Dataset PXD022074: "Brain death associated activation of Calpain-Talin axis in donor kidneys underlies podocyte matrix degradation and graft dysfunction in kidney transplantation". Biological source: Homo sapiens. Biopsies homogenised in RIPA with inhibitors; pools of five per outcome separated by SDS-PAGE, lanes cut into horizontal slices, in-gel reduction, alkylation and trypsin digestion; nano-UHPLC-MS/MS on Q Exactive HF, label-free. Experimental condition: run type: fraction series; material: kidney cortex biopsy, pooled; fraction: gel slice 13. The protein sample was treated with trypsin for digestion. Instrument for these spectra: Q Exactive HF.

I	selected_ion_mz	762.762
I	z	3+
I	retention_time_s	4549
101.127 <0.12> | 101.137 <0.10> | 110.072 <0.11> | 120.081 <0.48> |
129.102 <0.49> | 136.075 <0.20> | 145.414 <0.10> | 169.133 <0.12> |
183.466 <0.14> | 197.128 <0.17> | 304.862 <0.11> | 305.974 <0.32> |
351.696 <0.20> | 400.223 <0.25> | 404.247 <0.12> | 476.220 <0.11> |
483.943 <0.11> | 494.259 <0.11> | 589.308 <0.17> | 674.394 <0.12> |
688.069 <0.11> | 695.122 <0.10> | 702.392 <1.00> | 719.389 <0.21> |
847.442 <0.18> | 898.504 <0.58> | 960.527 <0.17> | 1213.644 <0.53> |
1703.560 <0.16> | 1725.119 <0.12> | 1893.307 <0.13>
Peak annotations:
ion	m/z
y1-H2O	129.10
immonium Y	136.08
internal PV-CO	169.13
internal PV	197.13
b5++	351.70
b6++	400.22
y3	404.25
b3	476.22
b4	589.31
a5	674.39
b5	702.39
y6	719.39
y7	847.44
b7	898.50
y8	960.53
b10	1213.64
Match: [+42.0106]-RYNIIPVLSDILQESVKEK
Conf.: good
Chemical formula: C103H172N26O32 | Matched intensity: 66% | Backbone bonds with an ion: 10 of 18 | Source protein: V-type proton ATPase subunit H (ATP6V1H, Q9UI12) | Position in protein: 262-280 | Taxon: Homo sapiens